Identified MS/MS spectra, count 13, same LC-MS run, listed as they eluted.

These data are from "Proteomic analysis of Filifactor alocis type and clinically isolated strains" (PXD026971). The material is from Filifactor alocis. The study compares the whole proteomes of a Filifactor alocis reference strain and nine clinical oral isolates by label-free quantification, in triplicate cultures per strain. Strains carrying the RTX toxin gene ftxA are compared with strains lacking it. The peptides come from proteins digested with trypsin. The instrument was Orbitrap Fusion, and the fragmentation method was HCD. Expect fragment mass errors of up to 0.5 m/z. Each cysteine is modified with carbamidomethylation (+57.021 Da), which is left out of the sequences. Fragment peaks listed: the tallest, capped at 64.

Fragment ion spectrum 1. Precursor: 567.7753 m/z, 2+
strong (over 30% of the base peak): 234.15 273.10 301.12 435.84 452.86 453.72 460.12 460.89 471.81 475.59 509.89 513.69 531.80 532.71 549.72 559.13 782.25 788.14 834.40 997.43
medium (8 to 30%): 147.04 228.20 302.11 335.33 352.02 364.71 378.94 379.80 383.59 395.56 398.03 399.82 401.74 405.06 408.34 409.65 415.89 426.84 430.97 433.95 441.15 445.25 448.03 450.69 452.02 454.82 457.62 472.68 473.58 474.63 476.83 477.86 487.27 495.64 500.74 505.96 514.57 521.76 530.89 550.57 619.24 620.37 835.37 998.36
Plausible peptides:
#1 HYTQEELSK (firm, 98%)
Theoretical neutral mass: 1133.5353 Da | Neutral mass: 1133.536 Da
Assignments:
834.40: y7
301.12: b2
273.10: a2
234.15: y2
788.14: b6
997.43: y8
147.04: y1
835.37: y7+i
998.36: y8+i

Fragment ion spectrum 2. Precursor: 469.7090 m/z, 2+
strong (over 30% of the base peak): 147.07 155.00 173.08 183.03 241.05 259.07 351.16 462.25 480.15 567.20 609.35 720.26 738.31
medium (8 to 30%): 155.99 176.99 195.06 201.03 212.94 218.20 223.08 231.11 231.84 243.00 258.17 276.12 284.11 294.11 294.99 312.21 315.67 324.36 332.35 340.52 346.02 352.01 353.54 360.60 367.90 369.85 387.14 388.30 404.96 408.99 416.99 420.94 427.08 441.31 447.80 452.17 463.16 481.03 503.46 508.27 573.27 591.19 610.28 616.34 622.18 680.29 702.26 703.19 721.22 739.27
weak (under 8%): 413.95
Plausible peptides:
#1 EAEEEGFK (firm, 99%)
Theoretical neutral mass: 937.4029 Da | Neutral mass: 937.403 Da
Assignments:
351.16: y3
480.15: y4
147.07: y1
609.35: y5
241.05: y4²⁺
183.03: b2-H2O
738.31: y6
173.08: a2
591.19: y5-H2O
294.11: y2
352.01: y3+i
481.03: y4+i
739.27: y6+i
201.03: b2
276.12: y2-H2O
610.28: y5+i

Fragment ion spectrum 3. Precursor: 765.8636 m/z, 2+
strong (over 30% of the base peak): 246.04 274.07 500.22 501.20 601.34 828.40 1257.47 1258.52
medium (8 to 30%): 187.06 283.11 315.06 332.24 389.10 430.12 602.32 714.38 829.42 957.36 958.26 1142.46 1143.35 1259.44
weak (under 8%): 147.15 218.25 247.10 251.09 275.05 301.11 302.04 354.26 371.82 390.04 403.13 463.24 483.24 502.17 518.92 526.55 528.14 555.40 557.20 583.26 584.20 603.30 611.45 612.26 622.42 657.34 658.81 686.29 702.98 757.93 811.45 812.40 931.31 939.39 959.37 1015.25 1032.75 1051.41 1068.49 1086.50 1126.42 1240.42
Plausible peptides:
#1 SWDGQENITPANAK (firm, 99%)
Theoretical neutral mass: 1529.7110 Da | Neutral mass: 1529.713 Da
Assignments:
500.22: y5
601.34: y6
274.07: b2
246.04: a2
1257.47: y12
828.40: y8
501.20: y5+i
957.36: y9
714.38: y7
389.10: b3
1142.46: y11
958.26: y9+i
602.32: y6+i
829.42: y8+i
332.24: y3
315.06: y3-NH3
483.24: y5-NH3
218.25: y2
939.39: y9-H2O
583.26: y6-H2O
557.20: b5-NH3
147.15: y1
811.45: y8-NH3
1068.49: y10-NH3
390.04: b3+i
686.29: b6-NH3
403.13: y4

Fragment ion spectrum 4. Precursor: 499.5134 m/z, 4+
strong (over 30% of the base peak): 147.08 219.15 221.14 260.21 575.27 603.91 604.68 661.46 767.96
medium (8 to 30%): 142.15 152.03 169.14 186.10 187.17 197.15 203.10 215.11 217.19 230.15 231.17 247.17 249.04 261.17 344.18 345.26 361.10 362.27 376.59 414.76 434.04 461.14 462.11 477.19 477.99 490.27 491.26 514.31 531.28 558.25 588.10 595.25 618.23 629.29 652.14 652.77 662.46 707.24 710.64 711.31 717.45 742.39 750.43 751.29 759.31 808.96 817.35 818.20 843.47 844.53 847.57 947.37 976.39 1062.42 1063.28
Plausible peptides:
#1 LTFVNVDTEETKKDDIK (firm, 99%)
Theoretical neutral mass: 1994.0208 Da | Neutral mass: 1994.024 Da
Assignments:
661.46: y11²⁺
260.21: y2
603.91: y10²⁺
575.27: b5
767.96: y13²⁺
147.08: y1
344.18: b3-H2O
215.11: b2
187.17: a2
490.27: y4
817.35: y14²⁺
558.25: b5-NH3
618.23: y5
847.57: y7
711.31: y12²⁺

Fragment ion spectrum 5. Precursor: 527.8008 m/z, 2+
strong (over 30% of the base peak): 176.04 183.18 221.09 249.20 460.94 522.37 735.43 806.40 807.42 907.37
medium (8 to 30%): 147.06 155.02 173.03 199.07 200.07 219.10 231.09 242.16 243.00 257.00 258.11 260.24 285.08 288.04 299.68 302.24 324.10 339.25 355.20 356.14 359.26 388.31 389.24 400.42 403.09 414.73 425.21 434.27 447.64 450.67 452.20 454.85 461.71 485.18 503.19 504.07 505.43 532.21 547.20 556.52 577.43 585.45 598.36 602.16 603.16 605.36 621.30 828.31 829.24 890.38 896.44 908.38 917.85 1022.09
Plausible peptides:
#1 FTANVYVLK (firm, 99%)
Theoretical neutral mass: 1053.5859 Da | Neutral mass: 1053.587 Da
Assignments:
806.40: y7
221.09: a2
907.37: y8
807.42: y7+i
735.43: y6
249.20: b2
522.37: y4
231.09: b2-H2O
147.06: y1
260.24: y2
359.26: y3
621.30: y5
242.16: y2-H2O
302.24: b3-H2O
434.27: b4
890.38: b8-H2O or y8-NH3

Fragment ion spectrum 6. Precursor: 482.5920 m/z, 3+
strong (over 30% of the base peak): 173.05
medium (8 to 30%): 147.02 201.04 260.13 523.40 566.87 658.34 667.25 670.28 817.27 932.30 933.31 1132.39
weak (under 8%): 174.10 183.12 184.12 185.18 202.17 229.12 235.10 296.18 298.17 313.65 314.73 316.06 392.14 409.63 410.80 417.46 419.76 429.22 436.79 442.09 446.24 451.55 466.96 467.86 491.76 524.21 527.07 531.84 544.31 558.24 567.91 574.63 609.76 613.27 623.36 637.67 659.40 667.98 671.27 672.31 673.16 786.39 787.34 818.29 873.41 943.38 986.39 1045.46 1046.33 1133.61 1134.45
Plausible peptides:
#1 TVLSLDFGSHEIK (firm, 99%)
Theoretical neutral mass: 1444.7562 Da | Neutral mass: 1444.754 Da
Assignments:
173.05: a2
201.04: b2
932.30: y8
817.27: y7
670.28: y6
523.40: y9²⁺
260.13: y2
933.31: y8+i
566.87: y10²⁺
1132.39: y10
147.02: y1
623.36: y11²⁺
1045.46: y9
818.29: y7+i
671.27: y6+i
1046.33: y9+i
296.18: b3-H2O
613.27: y5
183.12: b2-H2O

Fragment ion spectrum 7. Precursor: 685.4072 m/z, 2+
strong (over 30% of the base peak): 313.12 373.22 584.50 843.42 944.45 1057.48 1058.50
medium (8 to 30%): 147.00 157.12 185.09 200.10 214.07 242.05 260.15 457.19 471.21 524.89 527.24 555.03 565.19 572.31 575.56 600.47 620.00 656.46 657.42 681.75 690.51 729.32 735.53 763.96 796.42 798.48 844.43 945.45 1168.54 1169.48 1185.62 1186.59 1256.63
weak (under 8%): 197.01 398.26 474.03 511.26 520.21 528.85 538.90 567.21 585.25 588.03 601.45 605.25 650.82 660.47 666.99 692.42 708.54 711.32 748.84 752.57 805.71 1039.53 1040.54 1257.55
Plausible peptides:
#1 IAQLTNENILLK (firm, 99%)
Theoretical neutral mass: 1368.7977 Da | Neutral mass: 1368.800 Da
Assignments:
944.45: y8
1057.48: y9
313.12: b3
584.50: y10-H2O²⁺
843.42: y7
1058.50: y9+i
373.22: y3
945.45: y8+i
157.12: a2
185.09: b2
147.00: y1
260.15: y2
600.47: y5
1185.62: y10
729.32: y6
844.43: y7+i
242.05: y2-H2O
1256.63: y11
527.24: b5
620.00: y11-H2O²⁺
1168.54: y10-NH3
1186.59: y10+i
398.26: a4
601.45: y5+i
711.32: y6-H2O
1257.55: y11+i
1040.54: y9-NH3
520.21: y9-H2O²⁺
1039.53: y9-H2O

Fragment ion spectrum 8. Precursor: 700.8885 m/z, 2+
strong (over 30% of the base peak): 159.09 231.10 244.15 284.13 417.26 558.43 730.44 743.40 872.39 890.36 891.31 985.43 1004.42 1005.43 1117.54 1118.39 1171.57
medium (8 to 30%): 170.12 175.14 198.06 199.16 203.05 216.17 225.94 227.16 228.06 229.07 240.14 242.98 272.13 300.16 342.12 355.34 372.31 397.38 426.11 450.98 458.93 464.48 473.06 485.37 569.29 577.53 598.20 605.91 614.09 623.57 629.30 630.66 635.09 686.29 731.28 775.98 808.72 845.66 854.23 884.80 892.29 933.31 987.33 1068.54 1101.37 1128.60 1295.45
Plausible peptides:
#1 GLILNCTAGNVLR (firm, 99%)
Theoretical neutral mass: 1399.7606 Da | Neutral mass: 1399.762 Da
Assignments:
1004.42: y9
890.36: y8
730.44: y7
284.13: b3
1005.43: y9+i
558.43: y5
891.31: y8+i
1117.54: y10
731.28: y7+i
629.30: y6
175.14: y1
397.38: b4

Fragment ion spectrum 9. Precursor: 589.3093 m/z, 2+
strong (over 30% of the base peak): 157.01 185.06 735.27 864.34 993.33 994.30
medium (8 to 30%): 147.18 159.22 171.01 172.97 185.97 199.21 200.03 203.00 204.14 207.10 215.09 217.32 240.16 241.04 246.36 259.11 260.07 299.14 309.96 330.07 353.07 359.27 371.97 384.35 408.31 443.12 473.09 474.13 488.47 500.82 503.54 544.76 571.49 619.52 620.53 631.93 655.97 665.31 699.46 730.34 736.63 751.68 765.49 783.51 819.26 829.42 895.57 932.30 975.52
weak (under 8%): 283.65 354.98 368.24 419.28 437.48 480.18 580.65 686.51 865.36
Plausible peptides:
#1 ALEEFDNLVK (firm, 99%)
Theoretical neutral mass: 1176.6027 Da | Neutral mass: 1176.604 Da
Assignments:
157.01: a2
993.33: y8
185.06: b2
864.34: y7
994.30: y8+i
735.27: y6
473.09: y4
359.27: y3 or y6-H2O²⁺
932.30: b8
443.12: b4
819.26: b7
368.24: y6²⁺
865.36: y7+i

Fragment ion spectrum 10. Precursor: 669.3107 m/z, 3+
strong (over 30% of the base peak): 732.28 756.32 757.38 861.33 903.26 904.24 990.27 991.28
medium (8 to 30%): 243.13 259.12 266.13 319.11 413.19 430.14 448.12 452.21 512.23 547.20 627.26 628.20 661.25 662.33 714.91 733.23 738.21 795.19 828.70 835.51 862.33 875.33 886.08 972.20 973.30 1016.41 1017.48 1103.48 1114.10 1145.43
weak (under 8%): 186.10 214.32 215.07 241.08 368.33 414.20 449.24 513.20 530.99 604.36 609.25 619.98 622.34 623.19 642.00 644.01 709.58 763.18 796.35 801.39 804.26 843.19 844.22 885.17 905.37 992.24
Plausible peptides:
#1 HQFVDEFIEEANVEGDK (firm, 99%)
Theoretical neutral mass: 2004.9065 Da | Neutral mass: 2004.910 Da
Assignments:
903.26: b7
756.32: b6
990.27: y9
904.24: b7+i
861.33: y8
732.28: y7
991.28: y9+i
757.38: b6+i
661.25: y6
319.11: y3
448.12: y4
1016.41: b8
627.26: b5
1103.48: y10
547.20: y5
835.51: b14-H2O²⁺
862.33: y8+i
733.23: y7+i
1017.48: b8+i
266.13: b2
1145.43: b9
875.33: a7
628.20: b5+i
452.21: b7²⁺
512.23: b4
430.14: y4-H2O
738.21: b6-H2O
413.19: b3
662.33: y6+i
609.25: b5-H2O
449.24: y4+i

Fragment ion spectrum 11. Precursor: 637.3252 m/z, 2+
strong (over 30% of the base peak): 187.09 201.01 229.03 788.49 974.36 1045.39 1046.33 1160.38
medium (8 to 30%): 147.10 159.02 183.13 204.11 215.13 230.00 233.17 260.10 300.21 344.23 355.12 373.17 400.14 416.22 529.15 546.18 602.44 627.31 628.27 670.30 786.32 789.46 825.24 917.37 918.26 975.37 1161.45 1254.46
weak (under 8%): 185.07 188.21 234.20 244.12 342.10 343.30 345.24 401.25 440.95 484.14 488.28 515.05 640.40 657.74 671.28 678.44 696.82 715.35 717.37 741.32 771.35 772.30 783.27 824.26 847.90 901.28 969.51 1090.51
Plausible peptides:
#1 LDAGEWNDIIK (firm, 99%)
Theoretical neutral mass: 1272.6350 Da | Neutral mass: 1272.636 Da
Assignments:
229.03: b2
788.49: y6
1045.39: y9
974.36: y8
1160.38: y10
201.01: a2
147.10: y1
975.37: y8+i
373.17: y3
917.37: y7
1161.45: y10+i
602.44: y5
789.46: y6+i
159.02: Imm-W
260.10: y2
918.26: y7+i
786.32: b7
300.21: b3
355.12: y3-H2O
488.28: y4
771.35: y6-NH3
901.28: b8

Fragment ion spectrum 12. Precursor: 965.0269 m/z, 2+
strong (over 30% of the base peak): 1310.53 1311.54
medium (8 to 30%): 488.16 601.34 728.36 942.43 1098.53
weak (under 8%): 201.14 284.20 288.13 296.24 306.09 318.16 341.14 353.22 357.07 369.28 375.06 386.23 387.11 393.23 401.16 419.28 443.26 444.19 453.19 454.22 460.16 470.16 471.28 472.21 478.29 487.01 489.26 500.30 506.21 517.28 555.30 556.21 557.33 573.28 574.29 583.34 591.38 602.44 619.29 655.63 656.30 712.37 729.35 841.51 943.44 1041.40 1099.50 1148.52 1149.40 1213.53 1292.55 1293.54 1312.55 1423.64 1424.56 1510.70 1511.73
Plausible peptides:
#1 IGFTSLPDGVTLPNQTLR (firm, 99%)
Theoretical neutral mass: 1928.0367 Da | Neutral mass: 1928.039 Da
Assignments:
1310.53: y12
1311.54: y12+i
728.36: y6
942.43: y8
488.16: b5-H2O
1098.53: y10
601.34: b6-H2O
506.21: b5
1099.50: y10+i
1510.70: y14
729.35: y6+i
841.51: y7
1423.64: y13
591.38: a6
943.44: y8+i
619.29: b6
1213.53: y11
419.28: b4
1511.73: y14+i
489.26: b5-H2O+i
1293.54: y12-NH3
1292.55: y12-H2O
478.29: a5
318.16: b3
1424.56: y13+i
602.44: b6-H2O+i
517.28: y4
288.13: y2
401.16: b4-H2O

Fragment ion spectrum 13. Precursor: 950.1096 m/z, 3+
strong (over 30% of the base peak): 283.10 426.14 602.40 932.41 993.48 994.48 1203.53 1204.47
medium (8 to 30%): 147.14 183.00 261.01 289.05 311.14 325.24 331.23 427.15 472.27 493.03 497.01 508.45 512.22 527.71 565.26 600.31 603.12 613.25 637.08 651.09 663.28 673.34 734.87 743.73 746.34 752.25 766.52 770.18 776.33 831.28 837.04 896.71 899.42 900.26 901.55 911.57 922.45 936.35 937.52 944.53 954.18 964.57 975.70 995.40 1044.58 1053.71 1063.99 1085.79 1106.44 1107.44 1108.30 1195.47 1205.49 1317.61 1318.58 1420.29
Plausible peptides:
#1 FYDIACEFQDGNANPIGDETFIIAK (firm, 99%)
Theoretical neutral mass: 2847.3062 Da | Neutral mass: 2847.307 Da
Assignments:
993.48: y9
1203.53: y11
602.40: y11²⁺
426.14: b3
994.48: y9+i
283.10: a2
899.42: b7
1317.61: y12
1106.44: y10
975.70: y18²⁺
311.14: b2
766.52: b13²⁺
427.15: b3+i
752.25: b6-H2O or y14²⁺
1107.44: y10+i
331.23: y3
770.18: b6
1318.58: y12+i
147.14: y1
936.35: y8